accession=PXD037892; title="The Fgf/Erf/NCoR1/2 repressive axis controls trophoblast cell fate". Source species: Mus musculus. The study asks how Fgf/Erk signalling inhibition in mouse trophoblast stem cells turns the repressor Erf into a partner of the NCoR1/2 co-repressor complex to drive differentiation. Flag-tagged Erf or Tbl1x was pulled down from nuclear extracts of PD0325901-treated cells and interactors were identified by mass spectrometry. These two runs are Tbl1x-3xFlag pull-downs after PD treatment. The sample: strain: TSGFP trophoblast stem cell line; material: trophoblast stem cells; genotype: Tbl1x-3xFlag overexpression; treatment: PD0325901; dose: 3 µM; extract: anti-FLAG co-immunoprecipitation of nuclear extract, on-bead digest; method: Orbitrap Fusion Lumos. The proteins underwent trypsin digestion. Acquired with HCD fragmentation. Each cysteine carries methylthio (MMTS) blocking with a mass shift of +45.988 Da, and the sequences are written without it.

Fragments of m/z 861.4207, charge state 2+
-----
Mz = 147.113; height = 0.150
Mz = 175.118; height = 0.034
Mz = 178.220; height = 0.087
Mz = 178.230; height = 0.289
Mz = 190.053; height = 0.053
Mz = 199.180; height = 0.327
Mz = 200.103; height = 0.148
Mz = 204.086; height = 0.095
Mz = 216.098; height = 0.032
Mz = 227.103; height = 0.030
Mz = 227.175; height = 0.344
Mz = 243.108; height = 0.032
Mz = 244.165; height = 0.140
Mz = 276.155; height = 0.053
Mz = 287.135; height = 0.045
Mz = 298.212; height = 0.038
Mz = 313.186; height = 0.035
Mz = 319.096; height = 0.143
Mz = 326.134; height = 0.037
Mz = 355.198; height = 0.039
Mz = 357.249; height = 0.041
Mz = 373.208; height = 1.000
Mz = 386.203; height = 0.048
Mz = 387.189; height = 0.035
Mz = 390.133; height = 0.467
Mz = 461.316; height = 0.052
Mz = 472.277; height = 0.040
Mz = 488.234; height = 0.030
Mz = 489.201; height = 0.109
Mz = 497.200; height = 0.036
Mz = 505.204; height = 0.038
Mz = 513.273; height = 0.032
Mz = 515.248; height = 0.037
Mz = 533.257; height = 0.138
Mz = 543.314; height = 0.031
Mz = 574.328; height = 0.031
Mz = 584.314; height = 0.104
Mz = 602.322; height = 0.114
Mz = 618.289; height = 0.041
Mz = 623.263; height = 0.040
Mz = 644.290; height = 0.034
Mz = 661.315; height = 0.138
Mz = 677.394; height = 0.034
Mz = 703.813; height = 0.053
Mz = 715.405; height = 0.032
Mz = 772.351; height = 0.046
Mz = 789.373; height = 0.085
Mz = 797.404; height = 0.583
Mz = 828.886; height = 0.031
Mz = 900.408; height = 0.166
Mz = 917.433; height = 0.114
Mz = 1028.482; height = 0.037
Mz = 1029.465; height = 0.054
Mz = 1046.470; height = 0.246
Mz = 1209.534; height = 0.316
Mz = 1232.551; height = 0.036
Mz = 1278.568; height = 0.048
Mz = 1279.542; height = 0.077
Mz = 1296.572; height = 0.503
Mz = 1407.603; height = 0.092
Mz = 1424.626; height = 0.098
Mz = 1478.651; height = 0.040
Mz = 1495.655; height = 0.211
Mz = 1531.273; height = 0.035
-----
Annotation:
  147.113 y1 +K
  276.155 y2 +E
  533.257 y4 +EQ
  661.315 y5 +Q
  789.373 y6 +Q
  917.433 y7 +Q
  1046.470 y8 +E
  1209.534 y9 +Y
  1296.572 y10 +S
  1424.626 y11 +Q
  1495.655 y12 +A
  227.175 b2 +LL
  298.212 b3 +A
  386.203 y3-H2O
  387.189 y3-NH3
  515.248 y4-H2O
  644.290 y5-NH3
  772.351 y6-NH3
  900.408 y7-NH3
  1278.568 y10-H2O
  1279.542 y10-NH3
  1407.603 y11-NH3
  703.813 y11-H2O²⁺
  1478.651 y12-NH3
  199.180 a2
  200.103 int. AQ
  216.098 int. QS
  287.135 int. AQS
  313.186 int. LAQ
Ranking: {"LLAQSYEQQQEQEK": "very high, 99%"}
Formula: C73H116N20O28
Precursor error: +0.0 ppm
Protein: Angiomotin-like protein 2 (Amotl2, Q8K371)
Protein positions: 419-432
Protein's organism: Mus musculus
Observed mass: 1720.827 Da
Order not fixed by the main ion series: E11-Q12